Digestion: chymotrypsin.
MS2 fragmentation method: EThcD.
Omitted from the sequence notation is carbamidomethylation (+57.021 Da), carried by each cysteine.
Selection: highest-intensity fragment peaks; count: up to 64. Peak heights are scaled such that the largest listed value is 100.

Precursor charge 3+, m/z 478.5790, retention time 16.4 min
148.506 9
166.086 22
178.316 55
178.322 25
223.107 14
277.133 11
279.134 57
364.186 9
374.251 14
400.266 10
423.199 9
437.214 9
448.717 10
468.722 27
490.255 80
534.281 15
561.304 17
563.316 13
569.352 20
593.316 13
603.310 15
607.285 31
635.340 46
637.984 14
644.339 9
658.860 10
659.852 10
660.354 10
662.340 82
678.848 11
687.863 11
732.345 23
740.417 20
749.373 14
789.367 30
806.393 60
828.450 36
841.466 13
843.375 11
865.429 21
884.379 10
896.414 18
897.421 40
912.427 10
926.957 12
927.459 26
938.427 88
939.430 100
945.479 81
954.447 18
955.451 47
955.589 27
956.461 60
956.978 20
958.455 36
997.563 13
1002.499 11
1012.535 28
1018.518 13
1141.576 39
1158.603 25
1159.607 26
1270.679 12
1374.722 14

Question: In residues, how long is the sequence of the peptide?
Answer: It has 12 residues.

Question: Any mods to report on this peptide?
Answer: Nope.

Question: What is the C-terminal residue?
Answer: Tyrosine, written Y.

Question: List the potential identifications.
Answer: MQRGQPLSPEKY (near certain, 99%)

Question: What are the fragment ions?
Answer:
277.133: c2
423.199: z3
490.255: c4
607.285: z5
635.340: c11++
828.450: c7
945.479: z8
1002.499: z9
1012.535: c9
1018.518: y9
1141.576: c10
1158.603: z10
1159.607: z10+H

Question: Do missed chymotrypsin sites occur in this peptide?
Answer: Yes, 1; the enzyme did not cut after L7.